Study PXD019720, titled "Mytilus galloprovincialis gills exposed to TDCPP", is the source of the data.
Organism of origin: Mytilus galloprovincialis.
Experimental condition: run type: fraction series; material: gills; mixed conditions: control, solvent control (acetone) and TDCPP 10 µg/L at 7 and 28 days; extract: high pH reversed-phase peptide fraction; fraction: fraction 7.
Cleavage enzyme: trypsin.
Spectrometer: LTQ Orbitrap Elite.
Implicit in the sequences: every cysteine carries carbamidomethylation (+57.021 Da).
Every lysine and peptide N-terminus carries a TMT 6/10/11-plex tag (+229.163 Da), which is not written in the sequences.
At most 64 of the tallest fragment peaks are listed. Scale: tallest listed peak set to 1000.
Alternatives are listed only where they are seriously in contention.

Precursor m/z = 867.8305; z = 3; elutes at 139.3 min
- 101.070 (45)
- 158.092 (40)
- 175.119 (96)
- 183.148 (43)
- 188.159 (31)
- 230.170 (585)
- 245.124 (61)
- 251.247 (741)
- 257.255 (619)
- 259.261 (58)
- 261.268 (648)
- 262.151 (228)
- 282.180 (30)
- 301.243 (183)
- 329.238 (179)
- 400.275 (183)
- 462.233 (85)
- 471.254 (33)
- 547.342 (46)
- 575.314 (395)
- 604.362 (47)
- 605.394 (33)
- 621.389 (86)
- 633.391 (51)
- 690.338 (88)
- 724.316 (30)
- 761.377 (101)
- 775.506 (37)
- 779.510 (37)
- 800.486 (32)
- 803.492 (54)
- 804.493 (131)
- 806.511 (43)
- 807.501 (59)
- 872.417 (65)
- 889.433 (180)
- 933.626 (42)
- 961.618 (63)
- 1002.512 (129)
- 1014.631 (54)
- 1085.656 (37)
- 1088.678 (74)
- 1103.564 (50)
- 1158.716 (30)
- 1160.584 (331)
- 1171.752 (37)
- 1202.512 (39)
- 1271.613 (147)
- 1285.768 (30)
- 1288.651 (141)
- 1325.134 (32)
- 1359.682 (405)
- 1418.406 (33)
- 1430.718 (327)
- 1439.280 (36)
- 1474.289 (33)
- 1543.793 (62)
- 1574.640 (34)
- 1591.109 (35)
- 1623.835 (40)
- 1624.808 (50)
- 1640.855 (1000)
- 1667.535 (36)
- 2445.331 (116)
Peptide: VAFGKPLAAQGTIQADIAESR (prob. 0.99)
Share of listed intensity explained: 62%
Cleavages seen: 19 of 20
From protein: Acyl-CoA dehydrogenase family member 10 (MGAL_10B045120, A0A8B6H501)
Protein positions: 316-336
Precursor neutral mass: 2600.470 Da
Annotated peaks: [(1640.855, "y16"), (230.170, "cleaved tag"), (1359.682, "y13"), (575.314, "y5"), (1160.584, "y11"), (1430.718, "y14"), (262.151, "y2"), (400.275, "b2"), (301.243, "a1"), (889.433, "y8"), (329.238, "b1"), (1271.613, "y12-NH3"), (1288.651, "y12"), (1002.512, "y9"), (761.377, "y7"), (175.119, "y1"), (690.338, "y6"), (462.233, "y4"), (872.417, "y8-NH3"), (961.618, "b5"), (1543.793, "y15"), (245.124, "y2-NH3"), (633.391, "internal AFGK"), (1103.564, "y10"), (604.362, "b4"), (547.342, "b3"), (101.070, "immonium Q"), (933.626, "a5"), (1623.835, "y16-NH3"), (158.092, "y1-NH3"), (1171.752, "b7"), (800.486, "b12(2+)"), (282.180, "internal PLA")]